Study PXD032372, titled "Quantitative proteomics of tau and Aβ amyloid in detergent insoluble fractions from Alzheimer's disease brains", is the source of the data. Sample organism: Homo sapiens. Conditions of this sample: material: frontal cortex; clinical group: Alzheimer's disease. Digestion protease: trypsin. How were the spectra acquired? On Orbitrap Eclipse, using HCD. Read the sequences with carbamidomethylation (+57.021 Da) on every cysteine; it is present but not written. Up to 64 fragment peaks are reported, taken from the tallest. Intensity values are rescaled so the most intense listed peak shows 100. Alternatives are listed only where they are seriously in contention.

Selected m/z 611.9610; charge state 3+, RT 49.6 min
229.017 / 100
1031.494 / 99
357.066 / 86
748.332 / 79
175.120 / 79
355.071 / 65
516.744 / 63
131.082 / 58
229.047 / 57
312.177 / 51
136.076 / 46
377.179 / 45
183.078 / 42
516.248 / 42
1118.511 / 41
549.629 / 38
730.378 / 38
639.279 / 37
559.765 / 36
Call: SASQGALTSPSVSFSN(deam)HR (90%)
PTMs: deamidation on N16; Calculated monoisotopic mass: 1832.8653 Da; Share of listed intensity explained: 44%; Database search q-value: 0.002; Measured neutral mass: 1832.861 Da; Residues the ladder does not order: S1-T8, P10-V12, S13-N16
Fragment assignments: 131.082 a2 | 175.120 y1 | 312.177 y2 | 516.248 y9++ | 559.765 y10++ | 748.332 y6 | 1031.494 y9 | 1118.511 y10